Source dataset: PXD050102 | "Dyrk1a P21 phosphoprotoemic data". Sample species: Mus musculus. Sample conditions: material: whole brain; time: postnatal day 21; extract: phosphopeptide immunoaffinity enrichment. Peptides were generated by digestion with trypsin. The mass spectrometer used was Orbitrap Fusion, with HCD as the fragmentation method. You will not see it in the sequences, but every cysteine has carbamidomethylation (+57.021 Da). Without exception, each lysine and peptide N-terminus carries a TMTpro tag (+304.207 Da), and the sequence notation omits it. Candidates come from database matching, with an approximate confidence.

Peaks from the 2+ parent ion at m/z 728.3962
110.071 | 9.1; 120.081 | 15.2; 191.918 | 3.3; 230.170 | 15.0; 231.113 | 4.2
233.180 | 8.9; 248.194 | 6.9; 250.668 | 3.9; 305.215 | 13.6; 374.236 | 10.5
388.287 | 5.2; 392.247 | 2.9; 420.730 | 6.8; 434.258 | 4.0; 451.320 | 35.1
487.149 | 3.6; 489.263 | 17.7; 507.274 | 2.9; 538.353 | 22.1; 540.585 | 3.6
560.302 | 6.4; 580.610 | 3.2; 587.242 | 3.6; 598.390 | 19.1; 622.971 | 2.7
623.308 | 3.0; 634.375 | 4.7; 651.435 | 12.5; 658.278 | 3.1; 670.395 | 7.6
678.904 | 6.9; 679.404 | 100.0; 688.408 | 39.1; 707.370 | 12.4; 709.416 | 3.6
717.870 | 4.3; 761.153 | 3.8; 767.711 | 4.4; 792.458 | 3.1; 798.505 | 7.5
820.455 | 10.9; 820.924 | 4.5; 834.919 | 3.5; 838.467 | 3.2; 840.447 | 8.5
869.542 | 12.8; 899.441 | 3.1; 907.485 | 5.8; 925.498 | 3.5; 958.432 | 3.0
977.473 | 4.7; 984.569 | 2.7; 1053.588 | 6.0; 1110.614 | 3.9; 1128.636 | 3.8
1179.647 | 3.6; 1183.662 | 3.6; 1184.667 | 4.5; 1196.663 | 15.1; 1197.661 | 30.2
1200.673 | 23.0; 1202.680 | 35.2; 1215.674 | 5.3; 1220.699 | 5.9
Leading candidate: S[+79.9663]DAFLSK
Confidence: very strong, 99%
Modifications: phosphorylation on S1
Formula: C50[13C]14H105N10[15N]4O21P
Calculated mass: 1454.7667 Da
Precursor mass error: +7.6 ppm
Explained intensity: 43%
Bond coverage: 6 of 6
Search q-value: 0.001
Taxon: Mus musculus
Fragment assignments: parent-H3PO4^2+ (679.404), y1 (451.320), y2 (538.353), b2-H3PO4 (489.263), immonium F (120.081), tag ion (305.215), y5 (869.542), y3 (651.435), b4-H3PO4 (707.370), b5-H3PO4 (820.455), y4 (798.505), b3-H3PO4 (560.302), b6-H3PO4 (907.485), b2 (587.242), b3 (658.278), y6 (984.569)